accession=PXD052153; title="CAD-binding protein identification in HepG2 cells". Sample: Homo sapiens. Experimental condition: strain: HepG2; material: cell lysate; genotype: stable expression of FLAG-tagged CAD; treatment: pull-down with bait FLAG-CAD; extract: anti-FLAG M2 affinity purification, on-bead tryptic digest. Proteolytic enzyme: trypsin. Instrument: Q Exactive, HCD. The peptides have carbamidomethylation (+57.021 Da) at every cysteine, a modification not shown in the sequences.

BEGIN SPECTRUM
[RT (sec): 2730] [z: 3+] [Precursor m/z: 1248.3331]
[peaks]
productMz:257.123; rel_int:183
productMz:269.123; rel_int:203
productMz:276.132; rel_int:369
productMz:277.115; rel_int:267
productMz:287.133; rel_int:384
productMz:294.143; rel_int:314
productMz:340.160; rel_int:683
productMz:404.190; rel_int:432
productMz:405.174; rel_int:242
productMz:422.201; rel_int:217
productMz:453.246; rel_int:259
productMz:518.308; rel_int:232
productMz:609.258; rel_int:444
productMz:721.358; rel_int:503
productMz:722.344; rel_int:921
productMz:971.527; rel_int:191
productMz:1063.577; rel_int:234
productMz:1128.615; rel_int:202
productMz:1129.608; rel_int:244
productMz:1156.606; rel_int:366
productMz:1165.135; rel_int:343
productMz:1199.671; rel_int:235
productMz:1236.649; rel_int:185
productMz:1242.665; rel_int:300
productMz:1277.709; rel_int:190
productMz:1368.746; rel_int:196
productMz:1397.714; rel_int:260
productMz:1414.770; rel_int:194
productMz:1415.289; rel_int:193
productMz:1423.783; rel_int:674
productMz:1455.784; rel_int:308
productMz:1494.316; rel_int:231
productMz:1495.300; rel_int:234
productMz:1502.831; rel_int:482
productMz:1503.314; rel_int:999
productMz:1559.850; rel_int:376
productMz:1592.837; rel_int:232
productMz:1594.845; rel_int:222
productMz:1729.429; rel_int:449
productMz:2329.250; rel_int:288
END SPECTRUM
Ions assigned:
294.14 → y(2)
422.20 → y(3)
971.53 → y(8)
1156.61 → y(10)
1368.75 → y(12)
1455.78 → y(13)
1592.84 → y(14)
2329.25 → y(21)
1165.14 → y(21)++
1423.78 → y(26)++
1502.83 → y(28)++
287.13 → b(3)
276.13 → y(2)-H2O
277.12 → y(2)-NH3
404.19 → y(3)-H2O
405.17 → y(3)-NH3
1415.29 → y(26)-NH3++
1494.32 → y(28)-NH3++
269.12 → b(3)-H2O
609.26 → b(6)-NH3
721.36 → b(7)-H2O
722.34 → b(7)-NH3
1397.71 → b(14)-NH3
1503.31 → b(29)-NH3++
1559.85 → b(30)-NH3++
1242.67 → precursor-NH3+++
257.12 → internal QQ
340.16 → internal PQN
453.25 → internal PQNL
518.31 → internal PGLLH
Match: QASPQNLGTPGLLHPQTSPLLHSLVGQHILSVQQF [90%]
PTMs: none; Calculated monoisotopic mass: 3741.9955 Da; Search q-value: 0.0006; Protein: Multifunctional protein CAD (CAD, P27708); Residues: 1898-1932; Neutral mass: 3741.977 Da; Termini: one end was not made by the enzyme; Stretches of unproven order: Q1-S3, P4-L7, G8-T9, P10-H14, P15-L21, L24-V25, G26-Q27, H28-V32, Q34-F35